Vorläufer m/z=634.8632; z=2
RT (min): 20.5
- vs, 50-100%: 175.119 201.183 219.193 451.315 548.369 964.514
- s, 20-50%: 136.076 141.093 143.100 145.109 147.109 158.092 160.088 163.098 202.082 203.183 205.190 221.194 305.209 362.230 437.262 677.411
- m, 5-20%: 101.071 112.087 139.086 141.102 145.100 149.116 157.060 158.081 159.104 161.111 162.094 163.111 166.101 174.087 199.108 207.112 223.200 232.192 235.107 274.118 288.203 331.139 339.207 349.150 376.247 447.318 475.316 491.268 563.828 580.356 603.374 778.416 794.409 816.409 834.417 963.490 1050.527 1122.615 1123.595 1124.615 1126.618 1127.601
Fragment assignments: 101.071 Q immonium, 112.087 R-NH3 immonium, 136.076 Y immonium, 158.092 y1-NH3, 175.119 y1, 288.203 y2, 305.209 whole tag, 362.230 b1, 447.318 a2, 475.316 b2, 603.374 b3, 794.409 y6, 964.514 b6-NH3
Putative peptide: (itraq8)-GLQYQSLR (98%)
Precursor error: -5.7 ppm
Cleavages seen: 5 of 7
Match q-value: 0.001
Species: Microcystis aeruginosa
Precursor neutral mass: 1267.712 Da
Order not shown by the fragments: Y4-S6

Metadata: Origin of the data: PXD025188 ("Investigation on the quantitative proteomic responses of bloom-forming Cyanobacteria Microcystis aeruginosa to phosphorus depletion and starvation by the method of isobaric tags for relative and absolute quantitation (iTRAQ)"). The sample under study is from Microcystis aeruginosa. The study asks how phosphorus limitation changes the proteome of the bloom-forming cyanobacterium Microcystis aeruginosa FACHB-905 and its microcystin production. Cultures were grown for 7 days at 5.4, 0.054 or 0 mg/L phosphorus, and biological replicates were combined in one 8-plex iTRAQ experiment. The runs are the 15 SCX fractions of that single labelled mixture. The sample: strain: FACHB-905; material: cells; medium: BG-11 with varied phosphorus; time: 7 days; mixed conditions: phosphorus 5.4 mg/L (2 replicates), 0.054 mg/L (3 replicates), 0 mg/L (3 replicates); fraction: SCX fraction 6. The digest was prepared with trypsin. The peptide ions were fragmented by HCD; the mass spectrometer was Q Exactive HF.